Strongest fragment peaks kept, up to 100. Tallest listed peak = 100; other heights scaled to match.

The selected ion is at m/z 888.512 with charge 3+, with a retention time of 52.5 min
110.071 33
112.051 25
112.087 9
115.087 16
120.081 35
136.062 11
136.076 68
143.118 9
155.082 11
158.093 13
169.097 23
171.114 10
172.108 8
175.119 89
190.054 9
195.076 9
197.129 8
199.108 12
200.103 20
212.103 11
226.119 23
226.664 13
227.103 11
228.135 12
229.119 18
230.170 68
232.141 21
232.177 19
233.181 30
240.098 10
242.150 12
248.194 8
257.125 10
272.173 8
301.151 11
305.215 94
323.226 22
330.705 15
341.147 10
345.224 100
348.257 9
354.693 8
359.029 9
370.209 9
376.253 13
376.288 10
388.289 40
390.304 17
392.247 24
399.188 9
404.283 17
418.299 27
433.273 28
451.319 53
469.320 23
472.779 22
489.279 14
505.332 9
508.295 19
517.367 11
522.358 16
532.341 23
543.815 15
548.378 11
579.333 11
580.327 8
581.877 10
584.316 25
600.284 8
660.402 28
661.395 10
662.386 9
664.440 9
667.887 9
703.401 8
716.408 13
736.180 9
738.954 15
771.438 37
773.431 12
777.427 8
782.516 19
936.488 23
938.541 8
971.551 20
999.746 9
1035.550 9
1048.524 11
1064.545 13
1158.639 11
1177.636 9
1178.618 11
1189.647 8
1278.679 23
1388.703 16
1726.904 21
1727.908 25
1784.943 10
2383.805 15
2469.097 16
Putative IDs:
- (tmtpro)-SLK(tmtpro)PGALSNSESIPTIDGLR: very strong, 99%
Share of listed intensity explained: 29% | Bond coverage: 10 of 19 | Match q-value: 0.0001 | Protein: STAM-binding protein (STAMBP, O95630) | Protein positions: 236-255 | Species: Homo sapiens | Neutral mass: 2662.514 Da
Peak annotations: 175.119 (y1 +R), 345.224 (y3 +GL), 771.438 (y7), 971.551 (y9 +SI), 1388.703 (y13), 1726.904 (y17), 392.247 (b1 +(tmtpro)-S), 505.332 (b2 +L), 469.320 (b3++ +K(tmtpro)), 581.877 (b6++ +PGA), 738.954 (b9++ +LSN), 158.093 (y1-NH3), 938.541 (b13-NH3++), 226.119 (internal PGA), 242.150 (internal GAL), 112.087 (immonium R-NH3), 305.215 (tag ion), 1727.908 (y17 isotope)

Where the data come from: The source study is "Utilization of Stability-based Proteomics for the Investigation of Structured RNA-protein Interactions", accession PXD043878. The sample was sourced from Homo sapiens. Recorded for this sample: strain: LNCaP; material: nuclear lysate. Proteolysis: trypsin. Spectra were recorded on Orbitrap Exploris 480 using HCD fragmentation.